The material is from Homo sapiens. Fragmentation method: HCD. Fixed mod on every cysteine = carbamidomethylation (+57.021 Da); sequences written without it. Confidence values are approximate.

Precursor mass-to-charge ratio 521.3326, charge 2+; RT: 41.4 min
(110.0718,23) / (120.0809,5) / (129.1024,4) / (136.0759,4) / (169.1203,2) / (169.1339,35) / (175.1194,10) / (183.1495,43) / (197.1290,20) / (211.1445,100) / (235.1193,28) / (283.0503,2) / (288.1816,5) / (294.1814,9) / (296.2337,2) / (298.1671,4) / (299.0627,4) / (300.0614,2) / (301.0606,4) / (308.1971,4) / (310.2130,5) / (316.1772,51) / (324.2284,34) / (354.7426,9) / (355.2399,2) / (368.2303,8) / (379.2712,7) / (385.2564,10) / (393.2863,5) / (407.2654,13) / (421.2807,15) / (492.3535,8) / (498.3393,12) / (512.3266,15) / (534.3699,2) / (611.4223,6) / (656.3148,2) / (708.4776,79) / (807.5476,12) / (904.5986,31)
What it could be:
1. HPVPLLPIR, probability 0.99
Formula: C50H84N14O10; Intensity explained: 90%; Source protein: Hematopoietic lineage cell-specific protein (HCLS1, P14317); Location: 323-331; Observed mass: 1040.651 Da; Order not shown by the fragments: P7-I8
Assigned peaks: 211.1445 is PL internal, 708.4776 is y6, 316.1772 is b3-H2O, 183.1495 is PL-CO internal, 169.1339 is PV-CO internal, 324.2284 is PLL internal, 904.5986 is y8, 235.1193 is b2, 110.0718 is immonium H, 197.1290 is PV internal, 421.2807 is PLLP internal, 512.3266 is precursor-H2O++, 407.2654 is PVPL internal, 807.5476 is y7, 498.3393 is y4, 175.1194 is y1, 385.2564 is y3, 294.1814 is PVP internal, 354.7426 is y6++, 368.2303 is y3-NH3, 611.4223 is y5, 310.2130 is VPL internal, 534.3699 is PLLPI internal